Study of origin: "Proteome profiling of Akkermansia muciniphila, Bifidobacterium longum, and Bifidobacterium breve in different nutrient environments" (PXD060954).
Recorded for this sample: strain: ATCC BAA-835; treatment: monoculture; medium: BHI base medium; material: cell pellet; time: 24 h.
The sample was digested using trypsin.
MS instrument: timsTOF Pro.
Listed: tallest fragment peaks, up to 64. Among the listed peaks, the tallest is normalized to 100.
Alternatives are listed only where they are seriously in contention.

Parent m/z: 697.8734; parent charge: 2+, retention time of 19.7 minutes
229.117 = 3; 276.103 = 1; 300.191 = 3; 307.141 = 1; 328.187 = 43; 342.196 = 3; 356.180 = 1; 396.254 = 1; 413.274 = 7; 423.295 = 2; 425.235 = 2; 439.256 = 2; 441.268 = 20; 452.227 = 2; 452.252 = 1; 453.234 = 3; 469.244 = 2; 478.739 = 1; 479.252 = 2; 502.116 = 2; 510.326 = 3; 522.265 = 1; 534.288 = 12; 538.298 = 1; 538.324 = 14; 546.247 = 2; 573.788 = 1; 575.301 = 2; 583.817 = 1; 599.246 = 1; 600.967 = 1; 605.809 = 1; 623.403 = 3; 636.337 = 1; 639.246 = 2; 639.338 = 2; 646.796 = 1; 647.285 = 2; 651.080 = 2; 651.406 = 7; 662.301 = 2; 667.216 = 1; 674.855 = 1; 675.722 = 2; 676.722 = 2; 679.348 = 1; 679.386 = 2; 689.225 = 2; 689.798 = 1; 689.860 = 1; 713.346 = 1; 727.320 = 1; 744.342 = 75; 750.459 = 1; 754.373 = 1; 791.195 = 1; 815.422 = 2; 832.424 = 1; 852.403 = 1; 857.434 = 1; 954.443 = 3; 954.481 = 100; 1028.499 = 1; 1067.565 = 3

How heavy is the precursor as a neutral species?
1393.732 Da, which is the difference m/z − 1.00728 multiplied by 2.

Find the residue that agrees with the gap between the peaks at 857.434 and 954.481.
Gap 97.047: proline (P), residue mass 97.053.

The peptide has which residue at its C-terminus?
The residue is cysteine (C).

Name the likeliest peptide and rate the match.
LDVLPIPTNRPC[Carbamidomethyl]
P(correct): 0.99

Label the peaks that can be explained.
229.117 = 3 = b2; 276.103 = 1 = y2; 300.191 = 3 = a3; 307.141 = 1 = unknown; 328.187 = 43 = b3; 342.196 = 3 = unknown; 356.180 = 1 = unknown; 396.254 = 1 = unknown; 413.274 = 7 = a4; 423.295 = 2 = VLPI internal; 425.235 = 2 = unknown; 439.256 = 2 = unknown; 441.268 = 20 = b4; 452.227 = 2 = unknown; 452.252 = 1 = unknown; 453.234 = 3 = unknown; 469.244 = 2 = unknown; 478.739 = 1 = unknown; 479.252 = 2 = unknown; 502.116 = 2 = unknown; 510.326 = 3 = a5; 522.265 = 1 = unknown; 534.288 = 12 = y9++; 538.298 = 1 = unknown; 538.324 = 14 = b5; 546.247 = 2 = y4; 573.788 = 1 = unknown; 575.301 = 2 = y10-NH3++; 583.817 = 1 = y10++; 599.246 = 1 = unknown; 600.967 = 1 = unknown; 605.809 = 1 = unknown; 623.403 = 3 = unknown; 636.337 = 1 = unknown; 639.246 = 2 = unknown; 639.338 = 2 = unknown; 646.796 = 1 = unknown; 647.285 = 2 = y5; 651.080 = 2 = unknown; 651.406 = 7 = b6; 662.301 = 2 = unknown; 667.216 = 1 = unknown; 674.855 = 1 = unknown; 675.722 = 2 = unknown; 676.722 = 2 = unknown; 679.348 = 1 = unknown; 679.386 = 2 = PIPTNR internal; 689.225 = 2 = unknown; 689.798 = 1 = unknown; 689.860 = 1 = unknown; 713.346 = 1 = unknown; 727.320 = 1 = y6-NH3; 744.342 = 75 = y6; 750.459 = 1 = unknown; 754.373 = 1 = unknown; 791.195 = 1 = unknown; 815.422 = 2 = unknown; 832.424 = 1 = unknown; 852.403 = 1 = unknown; 857.434 = 1 = y7; 954.443 = 3 = unknown; 954.481 = 100 = y8; 1028.499 = 1 = unknown; 1067.565 = 3 = y9

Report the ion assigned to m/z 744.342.
m/z: 744.342 | Ion: y6 | Description: the last 6 residues (PTNRPC), charge 1+